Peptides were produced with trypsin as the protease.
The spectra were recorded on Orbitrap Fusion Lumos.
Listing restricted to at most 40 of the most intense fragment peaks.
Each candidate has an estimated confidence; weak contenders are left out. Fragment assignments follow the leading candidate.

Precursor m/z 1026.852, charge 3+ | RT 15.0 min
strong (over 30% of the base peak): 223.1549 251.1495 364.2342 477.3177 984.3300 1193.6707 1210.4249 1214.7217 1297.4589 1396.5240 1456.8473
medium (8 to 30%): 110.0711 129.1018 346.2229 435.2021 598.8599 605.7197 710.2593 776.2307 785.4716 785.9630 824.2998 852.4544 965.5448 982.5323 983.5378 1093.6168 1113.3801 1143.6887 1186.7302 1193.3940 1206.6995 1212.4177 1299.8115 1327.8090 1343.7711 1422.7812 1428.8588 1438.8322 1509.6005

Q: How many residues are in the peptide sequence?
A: A total of 27 residues.

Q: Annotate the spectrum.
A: 435.2021 (y3 +C[+57.0215]QK), 710.2593 (y5 +C[+57.0215]D), 824.2998 (y6 +N), 984.3300 (y7 +C[+57.0215]), 1113.3801 (y8 +E), 1210.4249 (y9 +P), 605.7197 (y9++), 1297.4589 (y10 +S), 1396.5240 (y11 +V), 1509.6005 (y12 +L), 251.1495 (b2 +HI), 364.2342 (b3 +I), 477.3177 (b4 +I), 1143.6887 (b11), 1214.7217 (b12 +A), 1327.8090 (b13 +L), 1456.8473 (b14 +E), 785.4716 (b15++ +L), 129.1018 (y1-H2O), 1193.3940 (y9-NH3), 346.2229 (b3-H2O), 598.8599 (b12-H2O++), 1438.8322 (b14-H2O), 223.1549 (a2), 1186.7302 (a12), 1299.8115 (a13), 1428.8588 (a14), 776.2307 (int(PEC[+57.0215]NC[+57.0215]D)), 110.0711 (imm. H)

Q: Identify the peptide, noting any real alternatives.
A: {"HIIIKPVGLGDALELLVSPEC[+57.0215]NC[+57.0215]DC[+57.0215]QK": "99%"}